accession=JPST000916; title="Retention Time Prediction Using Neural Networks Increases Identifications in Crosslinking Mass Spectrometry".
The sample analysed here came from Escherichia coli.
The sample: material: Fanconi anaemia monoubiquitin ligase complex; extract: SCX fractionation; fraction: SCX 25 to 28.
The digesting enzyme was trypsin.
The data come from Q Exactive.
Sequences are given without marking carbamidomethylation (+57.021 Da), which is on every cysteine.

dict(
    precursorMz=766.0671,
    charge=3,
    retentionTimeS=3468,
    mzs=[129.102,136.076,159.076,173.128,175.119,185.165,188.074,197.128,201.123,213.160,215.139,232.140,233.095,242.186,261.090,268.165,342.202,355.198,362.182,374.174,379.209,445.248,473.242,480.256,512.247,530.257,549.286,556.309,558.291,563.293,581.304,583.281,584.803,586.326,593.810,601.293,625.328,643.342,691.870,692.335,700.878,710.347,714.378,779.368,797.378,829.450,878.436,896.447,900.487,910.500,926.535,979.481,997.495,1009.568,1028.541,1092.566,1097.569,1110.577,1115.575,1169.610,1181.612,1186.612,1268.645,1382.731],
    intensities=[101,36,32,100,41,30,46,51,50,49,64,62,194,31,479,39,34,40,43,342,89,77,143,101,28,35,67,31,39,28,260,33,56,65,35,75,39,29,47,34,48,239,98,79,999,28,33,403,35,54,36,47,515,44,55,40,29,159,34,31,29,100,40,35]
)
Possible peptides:
- MELVLKDAQSALTVSETTFGR (0.99)
Chemical formula: C99H166N26O34S
Theoretical neutral mass: 2295.1780 Da
Precursor mass error: +0.6 ppm
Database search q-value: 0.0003
What each peak is: 159.076: internal SA, 173.128: internal TV-CO, 175.119: y1, 185.165: internal LV-CO, 197.128: internal LT-H2O, 201.123: internal TV, 213.160: internal LV, 215.139: internal LT, 232.140: y2, 233.095: a2, 242.186: internal LK, 261.090: b2, 342.202: internal ELV, 362.182: y3-NH3, 374.174: b3, 379.209: y3, 445.248: a4, 473.242: b4, 480.256: y4, 549.286: b10-H2O²⁺, 558.291: b10²⁺, 563.293: y5-H2O, 581.304: y5, 584.803: b11-H2O²⁺, 586.326: b5, 593.810: b11²⁺, 691.870: b13-H2O²⁺, 692.335: y6-H2O, 700.878: b13²⁺, 710.347: y6, 779.368: y7-H2O, 797.378: y7, 829.450: b7, 878.436: y8-H2O, 896.447: y8, 900.487: b8, 979.481: y9-H2O, 997.495: y9, 1028.541: b9, 1092.566: y10-H2O, 1097.569: b10-H2O, 1110.577: y10, 1115.575: b10, 1181.612: y11, 1186.612: b11, 1268.645: y12, 1382.731: b13-H2O